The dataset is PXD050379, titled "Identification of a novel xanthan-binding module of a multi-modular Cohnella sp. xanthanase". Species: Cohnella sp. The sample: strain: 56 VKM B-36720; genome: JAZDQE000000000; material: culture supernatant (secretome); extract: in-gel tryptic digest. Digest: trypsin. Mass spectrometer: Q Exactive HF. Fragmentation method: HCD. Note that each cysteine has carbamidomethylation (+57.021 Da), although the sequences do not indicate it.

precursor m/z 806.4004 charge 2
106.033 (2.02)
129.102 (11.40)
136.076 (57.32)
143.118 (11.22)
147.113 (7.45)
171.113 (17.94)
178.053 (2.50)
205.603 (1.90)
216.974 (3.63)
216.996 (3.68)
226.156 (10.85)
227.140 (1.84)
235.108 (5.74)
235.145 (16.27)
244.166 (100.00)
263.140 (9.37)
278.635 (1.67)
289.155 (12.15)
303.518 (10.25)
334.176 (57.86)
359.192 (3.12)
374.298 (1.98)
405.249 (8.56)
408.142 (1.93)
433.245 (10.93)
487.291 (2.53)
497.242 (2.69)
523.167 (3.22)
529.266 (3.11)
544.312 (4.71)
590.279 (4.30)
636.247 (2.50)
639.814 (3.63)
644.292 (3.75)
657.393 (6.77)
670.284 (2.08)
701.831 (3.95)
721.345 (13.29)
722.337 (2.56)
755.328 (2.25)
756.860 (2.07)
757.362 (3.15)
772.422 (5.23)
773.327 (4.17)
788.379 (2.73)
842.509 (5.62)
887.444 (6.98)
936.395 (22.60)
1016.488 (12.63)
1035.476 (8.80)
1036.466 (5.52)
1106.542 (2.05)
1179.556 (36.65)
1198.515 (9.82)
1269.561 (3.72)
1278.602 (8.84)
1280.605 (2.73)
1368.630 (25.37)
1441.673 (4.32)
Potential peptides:
1. VAYVYEDDLGKDPK, probability 99%
Formula: C73H110N16O25; Monoisotopic mass: 1610.7828 Da; Precursor error: +2.1 ppm; Bond coverage: 13 of 13; Precursor neutral mass: 1610.786 Da
Annotated peaks:
129.102 → y1-H2O
136.076 → imm Y
143.118 → a2
147.113 → y1
171.113 → b2
226.156 → y2-H2O
227.140 → y2-NH3
235.108 → int. AY
235.145 → int. YV-CO
244.166 → y2
263.140 → int. YV
334.176 → b3
359.192 → y3
405.249 → a4
408.142 → int. YED
433.245 → b4
487.291 → y4
497.242 → int. AYVY
523.167 → int. YEDD
544.312 → y5
590.279 → y10^2+
639.814 → y11^2+
657.393 → y6
721.345 → y12^2+
756.860 → y13^2+
757.362 → y13^2+ isotope
772.422 → y7
887.444 → y8
1016.488 → y9
1179.556 → y10
1368.630 → b12
1441.673 → y12